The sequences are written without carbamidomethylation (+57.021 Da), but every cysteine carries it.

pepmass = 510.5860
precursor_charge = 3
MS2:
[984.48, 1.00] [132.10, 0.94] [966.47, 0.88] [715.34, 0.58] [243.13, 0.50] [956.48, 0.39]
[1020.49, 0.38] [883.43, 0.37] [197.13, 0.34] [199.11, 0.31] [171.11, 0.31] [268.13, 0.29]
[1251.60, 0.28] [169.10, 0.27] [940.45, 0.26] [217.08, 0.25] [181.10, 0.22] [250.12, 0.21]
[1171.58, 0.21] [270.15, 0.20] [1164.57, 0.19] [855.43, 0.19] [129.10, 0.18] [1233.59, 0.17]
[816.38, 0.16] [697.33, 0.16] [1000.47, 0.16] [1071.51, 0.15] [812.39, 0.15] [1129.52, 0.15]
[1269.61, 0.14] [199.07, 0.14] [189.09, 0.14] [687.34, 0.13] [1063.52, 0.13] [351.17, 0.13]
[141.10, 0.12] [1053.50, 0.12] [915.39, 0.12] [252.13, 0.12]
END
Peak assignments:
132.10  y1
715.34  b6
812.39  b7
883.43  b8
984.48  b9
1269.61  b12
243.13  y2-18
697.33  b6-18
966.47  b9-18
1063.52  b10-18
1164.57  b11-18
1251.60  b12-18
687.34  a6
855.43  a8
956.48  a9
141.10  internal-PA-28
169.10  internal-PA
171.11  internal-TP-28
181.10  internal-TP-18
189.09  internal-TS
199.07  internal-SE-18
199.11  internal-TP
217.08  internal-SE
252.13  internal-PAT-18
270.15  internal-PAT
Interpretation: GDREKEPATPTSEL
P(correct): 90%
Formula: C63H104N18O26; Theoretical neutral mass: 1528.7369 Da; Error: -0.5 ppm; Share of listed intensity explained: 73%; Bond coverage: 6 of 13; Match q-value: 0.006; Observed mass: 1528.736 Da; Residues whose order the peaks leave open: G1-E6, P10-S12

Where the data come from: The sample derives from Caenorhabditis elegans. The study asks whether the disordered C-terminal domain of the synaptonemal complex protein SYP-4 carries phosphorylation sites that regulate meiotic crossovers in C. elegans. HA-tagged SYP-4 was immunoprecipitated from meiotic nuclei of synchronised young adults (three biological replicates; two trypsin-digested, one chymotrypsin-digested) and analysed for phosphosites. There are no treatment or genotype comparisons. Recorded for this sample: strain: syp-4::ha(ie29); gfp::cosa-1(meIs8); genotype: HA-tagged SYP-4, GFP-tagged COSA-1; material: meiotic nuclei from germline; time: young adult (48 hours after L1); medium: peptone-enriched nematode growth medium with E. coli OP50; treatment: bait: anti-HA antibody (SYP-4::HA); extract: anti-HA immunoprecipitation, in-gel digestion. Digestion: chymotrypsin.